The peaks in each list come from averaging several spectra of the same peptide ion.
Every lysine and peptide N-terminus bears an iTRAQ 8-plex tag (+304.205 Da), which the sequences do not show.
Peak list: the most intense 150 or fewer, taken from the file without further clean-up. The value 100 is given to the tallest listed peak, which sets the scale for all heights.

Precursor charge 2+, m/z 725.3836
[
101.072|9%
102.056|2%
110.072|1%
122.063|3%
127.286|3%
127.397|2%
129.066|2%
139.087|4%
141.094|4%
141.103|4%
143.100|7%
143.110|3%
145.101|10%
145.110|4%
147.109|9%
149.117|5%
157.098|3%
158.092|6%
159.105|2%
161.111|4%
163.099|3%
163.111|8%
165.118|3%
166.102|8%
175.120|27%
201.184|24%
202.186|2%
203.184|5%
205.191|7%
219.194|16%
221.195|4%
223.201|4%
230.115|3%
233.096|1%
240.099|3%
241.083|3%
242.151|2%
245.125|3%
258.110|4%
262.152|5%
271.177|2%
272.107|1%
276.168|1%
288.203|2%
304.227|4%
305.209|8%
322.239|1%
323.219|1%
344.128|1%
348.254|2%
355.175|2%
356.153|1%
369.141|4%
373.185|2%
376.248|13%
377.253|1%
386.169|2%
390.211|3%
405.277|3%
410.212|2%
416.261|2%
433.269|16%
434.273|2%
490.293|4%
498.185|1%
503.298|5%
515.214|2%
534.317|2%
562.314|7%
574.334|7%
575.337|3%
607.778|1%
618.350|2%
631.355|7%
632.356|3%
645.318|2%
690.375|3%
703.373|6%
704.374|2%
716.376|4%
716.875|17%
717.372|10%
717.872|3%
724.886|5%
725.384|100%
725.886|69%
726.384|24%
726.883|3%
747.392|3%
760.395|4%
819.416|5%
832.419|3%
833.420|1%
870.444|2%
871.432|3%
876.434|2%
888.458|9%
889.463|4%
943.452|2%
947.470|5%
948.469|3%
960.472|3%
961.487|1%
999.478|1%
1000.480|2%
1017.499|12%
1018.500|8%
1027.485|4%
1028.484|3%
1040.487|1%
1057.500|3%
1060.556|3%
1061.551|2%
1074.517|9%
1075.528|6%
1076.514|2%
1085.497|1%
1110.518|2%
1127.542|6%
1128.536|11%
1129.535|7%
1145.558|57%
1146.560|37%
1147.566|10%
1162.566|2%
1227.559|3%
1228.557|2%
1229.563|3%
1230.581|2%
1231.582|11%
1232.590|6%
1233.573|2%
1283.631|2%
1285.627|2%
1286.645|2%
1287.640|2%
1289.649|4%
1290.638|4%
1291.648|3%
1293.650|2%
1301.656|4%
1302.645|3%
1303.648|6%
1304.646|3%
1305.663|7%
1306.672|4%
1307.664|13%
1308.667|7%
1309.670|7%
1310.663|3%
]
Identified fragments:
175.120  y1
288.203  y2
416.261  y3
574.334  y5
703.373  y6
832.419  y7
960.472  y8
1074.517  y9
376.248  b1
490.293  b2
618.350  b3
747.392  b4
876.434  b5
1162.566  b8
158.092  y1-NH3
271.177  y2-NH3
943.452  y8-NH3
1057.500  y9-NH3
348.254  a1
716.376  prec-H2O^2
716.875  prec-NH3^2
725.384  prec^2
101.072  Imm-Q
102.056  Imm-E
305.209  intact tag
377.253  b1 13C
575.337  y5 13C
704.374  y6 13C
717.372  prec-NH3^2 13C
717.872  prec-NH3^2 13C2
725.886  prec^2 13C
726.384  prec^2 13C2
726.883  prec^2 13C3
833.420  y7 13C
961.487  y8 13C
1075.528  y9 13C
1076.514  y9 13C2
Sequence: ANQEEGTQIR
How sure: 0.98
Calculated mass: 1448.7526 Da; Intensity explained: 39%; Bonds covered: 8 of 9; From protein: Fe/S biogenesis protein NfuA (nfuA, P63020); Residues: 17-26; Protein's organism: Escherichia coli
Probable co-eluting peptide: QEQEQLQSR (2+), giving y2 262.152, y3 390.211, y4 503.298, b2 562.314, y5 631.355, b3 690.375, y6 760.395, b4 819.416, y7 888.458, b5 947.470, y8 1017.499, b6 1060.556

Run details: Organism: Escherichia coli. Fragmentation | HCD.